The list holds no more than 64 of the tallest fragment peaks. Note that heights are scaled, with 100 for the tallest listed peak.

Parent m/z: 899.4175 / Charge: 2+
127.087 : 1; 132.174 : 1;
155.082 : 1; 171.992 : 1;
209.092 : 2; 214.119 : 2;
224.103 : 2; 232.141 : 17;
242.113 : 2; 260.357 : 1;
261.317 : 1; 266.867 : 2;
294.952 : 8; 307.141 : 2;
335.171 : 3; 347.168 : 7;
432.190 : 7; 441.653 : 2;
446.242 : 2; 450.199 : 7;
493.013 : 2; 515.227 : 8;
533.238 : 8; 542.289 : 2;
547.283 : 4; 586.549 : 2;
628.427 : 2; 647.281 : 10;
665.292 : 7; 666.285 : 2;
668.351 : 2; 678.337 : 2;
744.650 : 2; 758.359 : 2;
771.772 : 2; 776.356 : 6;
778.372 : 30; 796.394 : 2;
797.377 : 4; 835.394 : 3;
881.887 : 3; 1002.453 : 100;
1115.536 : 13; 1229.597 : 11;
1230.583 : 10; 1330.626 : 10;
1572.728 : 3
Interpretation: EPGPSTNIPENDTVDGR (almost certain)
Modified residues: none
Chemical formula: C73H116N22O31
Calculated mass: 1796.8177 Da
Explained intensity: 66%
Measured neutral mass: 1796.820 Da
Annotation: 232.141: y2 | 347.168: y3 | 446.242: y4 | 547.283: y5 | 776.356: y7 | 1002.453: y9 | 1115.536: y10 | 1330.626: y12 | 796.394: b8 | 209.092: b2-H2O | 450.199: b5-H2O | 665.292: b7-H2O | 778.372: b8-H2O | 127.087: int(PG-CO) | 155.082: int(PG) | 224.103: int(GPS-H2O) | 242.113: int(GPS)

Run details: The material is from Homo sapiens. Fragmentation was carried out by HCD.